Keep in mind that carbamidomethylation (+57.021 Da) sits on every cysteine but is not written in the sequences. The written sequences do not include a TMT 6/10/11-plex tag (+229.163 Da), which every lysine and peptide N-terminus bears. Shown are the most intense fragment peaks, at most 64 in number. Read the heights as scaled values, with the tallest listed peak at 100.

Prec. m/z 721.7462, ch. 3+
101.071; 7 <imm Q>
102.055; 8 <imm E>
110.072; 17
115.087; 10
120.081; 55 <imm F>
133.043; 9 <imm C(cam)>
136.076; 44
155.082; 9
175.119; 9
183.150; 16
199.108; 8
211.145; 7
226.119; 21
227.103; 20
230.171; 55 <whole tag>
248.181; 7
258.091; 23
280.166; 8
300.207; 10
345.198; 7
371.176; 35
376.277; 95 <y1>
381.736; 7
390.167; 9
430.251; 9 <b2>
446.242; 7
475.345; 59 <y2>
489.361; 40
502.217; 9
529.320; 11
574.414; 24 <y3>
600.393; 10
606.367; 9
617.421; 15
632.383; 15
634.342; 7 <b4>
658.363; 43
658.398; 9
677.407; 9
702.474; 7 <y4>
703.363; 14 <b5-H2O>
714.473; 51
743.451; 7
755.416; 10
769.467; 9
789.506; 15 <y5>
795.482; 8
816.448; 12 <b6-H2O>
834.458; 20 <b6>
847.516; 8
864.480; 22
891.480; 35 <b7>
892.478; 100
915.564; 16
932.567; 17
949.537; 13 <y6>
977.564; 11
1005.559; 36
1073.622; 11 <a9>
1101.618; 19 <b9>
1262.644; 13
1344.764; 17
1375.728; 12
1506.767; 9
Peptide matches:
1. AEFGSLGPLLCSQVVK	99%
Mods: only the fixed ones; Formula: C92[13C]8H165N21[15N]2O27S; Calculated monoisotopic mass: 2162.2175 Da; Precursor error: -0.3 ppm; Backbone bonds with an ion: 11 of 15; Organism: Homo sapiens; Neutral mass: 2162.217 Da; Residues whose order the peaks leave open: A1-E2, F3-G4, S5-L6, P8-L9

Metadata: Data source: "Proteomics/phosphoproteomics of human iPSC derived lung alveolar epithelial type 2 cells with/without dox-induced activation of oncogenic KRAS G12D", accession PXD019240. The origin of the sample is Homo sapiens. Conditions of this sample: strain: iPSC line with NKX2-1 GFP and SFTPC tdTomato reporters; material: iPSC-derived alveolar epithelial type 2 cells; genotype: doxycycline-inducible KRAS G12D in AAVS1; extract: whole proteome; tmt mix: doxycycline vs vehicle. Proteolytic enzyme: trypsin. The measurements were made on Q Exactive HF-X. Note that fragments of known charge are reported as if singly charged.